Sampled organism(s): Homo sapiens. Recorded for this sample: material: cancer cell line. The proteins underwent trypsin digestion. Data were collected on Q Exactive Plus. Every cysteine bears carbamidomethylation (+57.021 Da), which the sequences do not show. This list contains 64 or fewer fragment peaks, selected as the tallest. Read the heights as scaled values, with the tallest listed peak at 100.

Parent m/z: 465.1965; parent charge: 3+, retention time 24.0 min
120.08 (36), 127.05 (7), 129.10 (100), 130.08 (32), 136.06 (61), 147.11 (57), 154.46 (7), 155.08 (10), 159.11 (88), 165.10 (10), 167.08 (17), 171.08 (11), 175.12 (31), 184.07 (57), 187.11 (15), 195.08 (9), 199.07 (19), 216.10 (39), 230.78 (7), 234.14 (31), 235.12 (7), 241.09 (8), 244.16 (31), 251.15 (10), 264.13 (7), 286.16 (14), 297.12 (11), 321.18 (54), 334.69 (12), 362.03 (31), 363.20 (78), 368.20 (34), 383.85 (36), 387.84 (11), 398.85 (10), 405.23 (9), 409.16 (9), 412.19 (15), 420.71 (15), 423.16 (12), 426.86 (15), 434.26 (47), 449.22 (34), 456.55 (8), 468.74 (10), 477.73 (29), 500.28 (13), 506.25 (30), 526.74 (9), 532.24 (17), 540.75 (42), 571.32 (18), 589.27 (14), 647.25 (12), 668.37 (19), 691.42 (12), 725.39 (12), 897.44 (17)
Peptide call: TNS(ph)GGGDGPHISSK
Match confidence: confident, 99%
Mods: phosphorylation on S3
Elemental formula: C52H85N18O25P
Monoisotopic mass: 1392.5671 Da
Error: +0.4 ppm
Explained intensity: 52%
Bonds covered: 12 of 13
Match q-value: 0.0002
Species: Homo sapiens
Observed mass: 1392.568 Da
Interpreted peaks: 129.10 is y1-H2O, 130.08 is y1-NH3, 147.11 is y1, 155.08 is internal GP, 199.07 is b2-NH3, 216.10 is b2, 234.14 is y2, 235.12 is internal PH, 251.15 is internal HI, 286.16 is y5^2, 321.18 is y3, 334.69 is y6^2, 363.20 is y7^2, 405.23 is internal GPHI, 420.71 is y8^2, 434.26 is y4, 449.22 is y9^2, 477.73 is y10^2, 506.25 is y11^2, 540.75 is y12-H3PO4^2, 571.32 is y5, 668.37 is y6, 725.39 is y7, 897.44 is y9